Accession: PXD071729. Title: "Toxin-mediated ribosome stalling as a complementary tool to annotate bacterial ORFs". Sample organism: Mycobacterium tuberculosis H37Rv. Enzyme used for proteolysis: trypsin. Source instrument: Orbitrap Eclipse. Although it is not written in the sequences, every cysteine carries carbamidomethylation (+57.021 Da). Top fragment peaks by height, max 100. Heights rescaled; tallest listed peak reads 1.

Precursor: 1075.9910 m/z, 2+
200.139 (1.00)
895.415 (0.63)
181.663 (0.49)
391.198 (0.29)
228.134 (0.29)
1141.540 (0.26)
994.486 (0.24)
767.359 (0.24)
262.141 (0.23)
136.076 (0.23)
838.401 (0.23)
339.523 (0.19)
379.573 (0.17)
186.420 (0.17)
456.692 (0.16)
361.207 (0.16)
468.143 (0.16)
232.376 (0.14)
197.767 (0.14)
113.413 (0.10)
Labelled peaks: 262.141 is y2 +DK | 361.207 is y3 +V | 767.359 is y6 +QYD | 838.401 is y7 +A | 895.415 is y8 +G | 994.486 is y9 +V | 1141.540 is y10 +F | 228.134 is b2 +NI | 391.198 is b3 +Y | 200.139 is a2 | 136.076 is Y immonium
Call: NIYSNAEAM(+15.99)FVGAQYDVDK
Probability: 99%
Modified residues: oxidation on M9
Formula: C94H139N23O33S
Theoretical neutral mass: 2149.9626 Da
Mass error: +2.2 ppm
Explained intensity: 69%
Protein match: Putative ligase Rv1013 (pks16, O05598)
Location: 176-194
Species: Mycobacterium tuberculosis
Observed mass: 2149.967 Da
Order taken from the database: N1-I2, S4-M9, Q14-D16, D18-K19